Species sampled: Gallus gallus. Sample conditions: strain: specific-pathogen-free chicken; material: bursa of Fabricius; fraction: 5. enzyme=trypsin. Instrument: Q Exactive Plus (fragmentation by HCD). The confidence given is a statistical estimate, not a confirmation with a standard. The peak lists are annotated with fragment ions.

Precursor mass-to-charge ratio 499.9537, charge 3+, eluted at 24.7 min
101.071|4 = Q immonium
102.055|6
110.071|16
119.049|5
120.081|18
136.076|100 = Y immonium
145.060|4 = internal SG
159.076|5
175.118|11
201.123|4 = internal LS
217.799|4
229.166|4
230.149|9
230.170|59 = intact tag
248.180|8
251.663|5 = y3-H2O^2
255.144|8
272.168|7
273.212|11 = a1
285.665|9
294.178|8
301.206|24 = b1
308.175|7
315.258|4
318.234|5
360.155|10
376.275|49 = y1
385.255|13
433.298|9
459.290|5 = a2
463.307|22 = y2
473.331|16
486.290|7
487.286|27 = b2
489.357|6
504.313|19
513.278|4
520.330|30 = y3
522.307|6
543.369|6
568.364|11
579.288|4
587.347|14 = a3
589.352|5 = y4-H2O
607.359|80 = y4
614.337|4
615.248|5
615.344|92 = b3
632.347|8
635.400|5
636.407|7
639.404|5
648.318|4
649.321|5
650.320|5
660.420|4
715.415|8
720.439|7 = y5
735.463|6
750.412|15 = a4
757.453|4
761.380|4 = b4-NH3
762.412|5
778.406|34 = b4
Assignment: (tmt)-AWQYLSGSK(tmt), near certain
Theoretical neutral mass: 1496.8393 Da; Precursor mass error: -0.0 ppm; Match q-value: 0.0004; Source protein: TBC1 domain family member 10A (TBC1D10A, A0A8V0X4R4); Protein positions: 137-145; Species: Gallus gallus; Precursor neutral mass: 1496.839 Da; Stretches of unproven order: none